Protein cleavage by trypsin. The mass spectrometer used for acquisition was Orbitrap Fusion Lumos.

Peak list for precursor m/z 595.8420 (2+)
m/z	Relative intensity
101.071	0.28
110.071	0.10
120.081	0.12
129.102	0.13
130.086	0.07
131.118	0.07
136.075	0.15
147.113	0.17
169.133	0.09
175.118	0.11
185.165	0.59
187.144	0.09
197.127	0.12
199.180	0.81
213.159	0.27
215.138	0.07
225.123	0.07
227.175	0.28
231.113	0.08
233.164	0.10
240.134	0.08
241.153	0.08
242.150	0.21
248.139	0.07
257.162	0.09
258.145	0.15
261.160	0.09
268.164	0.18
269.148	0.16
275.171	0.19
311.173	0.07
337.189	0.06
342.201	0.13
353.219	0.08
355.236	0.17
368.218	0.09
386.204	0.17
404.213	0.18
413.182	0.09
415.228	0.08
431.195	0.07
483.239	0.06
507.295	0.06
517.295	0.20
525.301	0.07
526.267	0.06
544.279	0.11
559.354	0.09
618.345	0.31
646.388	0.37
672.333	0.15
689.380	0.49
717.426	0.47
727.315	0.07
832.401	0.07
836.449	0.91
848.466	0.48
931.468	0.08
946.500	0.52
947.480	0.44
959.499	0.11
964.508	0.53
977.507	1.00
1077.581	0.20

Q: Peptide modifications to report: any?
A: Nope.

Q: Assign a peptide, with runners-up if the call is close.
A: ILQFATLEQK (0.99)

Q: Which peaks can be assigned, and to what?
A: 836.449 (y7) | 199.180 (a2) | 964.508 (y8) | 946.500 (y8-H2O) | 689.380 (y6) | 947.480 (y8-NH3) | 618.345 (y5) | 101.071 (immonium Q) | 227.175 (b2) | 242.150 (internal-LQ) | 517.295 (y4) | 275.171 (y2) | 404.213 (y3) | 386.204 (y3-H2O) | 147.113 (y1) | 355.236 (b3) | 258.145 (y2-NH3) | 129.102 (y1-H2O) | 120.081 (immonium F) | 197.127 (internal-TL-H2O) | 257.162 (y2-H2O) | 187.144 (internal-TL-CO) | 130.086 (y1-NH3) | 215.138 (internal-TL)